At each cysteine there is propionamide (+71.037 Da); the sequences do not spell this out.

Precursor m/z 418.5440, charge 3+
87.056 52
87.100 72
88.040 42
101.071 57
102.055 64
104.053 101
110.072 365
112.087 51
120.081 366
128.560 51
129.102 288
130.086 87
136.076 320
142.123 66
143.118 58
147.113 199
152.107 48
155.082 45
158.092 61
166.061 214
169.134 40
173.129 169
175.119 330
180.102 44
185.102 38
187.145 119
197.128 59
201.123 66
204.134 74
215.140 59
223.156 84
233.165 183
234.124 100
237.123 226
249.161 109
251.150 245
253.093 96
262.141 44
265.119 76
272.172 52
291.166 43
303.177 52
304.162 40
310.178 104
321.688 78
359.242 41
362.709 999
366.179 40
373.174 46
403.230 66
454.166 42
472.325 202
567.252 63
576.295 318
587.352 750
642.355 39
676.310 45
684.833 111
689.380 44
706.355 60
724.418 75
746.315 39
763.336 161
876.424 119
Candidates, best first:
  LTYLSNHDYK: very strong
Theoretical neutral mass: 1252.6088 Da
Error: +1.1 ppm
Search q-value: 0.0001
Source protein: Target of rapamycin complex 2 subunit MAPKAP1 (MAPKAP1, Q9BPZ7)
Taxon: Homo sapiens
Observed mass: 1252.610 Da
Peak labels: Imm-N = 87.056, Imm-D = 88.040, Imm-H = 110.072, y1-H2O = 129.102, y1-NH3 = 130.086, Imm-Y = 136.076, y1 = 147.113, a2 = 187.145, b2-H2O = 197.128, b2 = 215.140, y2 = 310.178, y6-H2O 2+ = 373.174, y5 = 676.310, y6-NH3 = 746.315, y6 = 763.336, y7 = 876.424

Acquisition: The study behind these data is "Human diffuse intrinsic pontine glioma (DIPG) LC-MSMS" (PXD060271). In terms of species, the sample is from Homo sapiens. Enzymatic digestion was performed using trypsin. Spectra from Q Exactive HF, fragmentation method HCD.